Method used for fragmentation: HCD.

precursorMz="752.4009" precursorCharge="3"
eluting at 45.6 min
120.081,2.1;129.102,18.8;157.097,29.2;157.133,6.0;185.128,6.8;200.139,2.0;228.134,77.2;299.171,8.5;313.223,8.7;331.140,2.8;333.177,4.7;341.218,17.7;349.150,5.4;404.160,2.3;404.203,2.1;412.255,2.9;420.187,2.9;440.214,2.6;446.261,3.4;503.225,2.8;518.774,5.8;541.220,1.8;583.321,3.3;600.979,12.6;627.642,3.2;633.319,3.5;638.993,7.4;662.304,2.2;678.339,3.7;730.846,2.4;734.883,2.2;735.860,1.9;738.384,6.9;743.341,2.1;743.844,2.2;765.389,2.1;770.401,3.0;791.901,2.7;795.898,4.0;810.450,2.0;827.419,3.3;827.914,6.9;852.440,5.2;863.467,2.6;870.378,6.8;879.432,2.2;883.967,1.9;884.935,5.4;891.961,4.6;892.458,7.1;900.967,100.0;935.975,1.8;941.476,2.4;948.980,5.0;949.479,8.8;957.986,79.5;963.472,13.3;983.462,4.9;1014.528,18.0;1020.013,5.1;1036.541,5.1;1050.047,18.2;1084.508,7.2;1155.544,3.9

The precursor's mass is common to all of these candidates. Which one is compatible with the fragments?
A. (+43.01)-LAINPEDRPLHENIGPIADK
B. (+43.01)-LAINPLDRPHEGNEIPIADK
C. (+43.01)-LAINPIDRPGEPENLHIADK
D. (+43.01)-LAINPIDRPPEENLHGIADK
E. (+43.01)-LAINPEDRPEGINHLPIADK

The answer is C. b and y ions matched in the spectrum: 10 for A, 12 for B, 16 for C, 12 for D and 10 for E.

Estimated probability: 99%
Peak labels: 129.102 [a1], 157.097 [b1], 157.133 [internal AI-CO], 185.128 [internal AI], 200.139 [a2], 228.134 [b2], 299.171 [internal AIN], 313.223 [a3], 333.177 [y3], 341.218 [b3], 440.214 [internal NPID], 446.261 [y4], 518.774 [y9++], 583.321 [y5], 638.993 [y17+++], 738.384 [y13++], 795.898 [y14++], 810.450 [y7], 852.440 [y15++], 891.961 [y16-H2O++], 892.458 [y16-NH3++], 900.967 [y16++], 948.980 [y17-H2O++], 949.479 [y17-NH3++], 957.986 [y17++], 1014.528 [y18++], 1036.541 [y9], 1050.047 [y19++]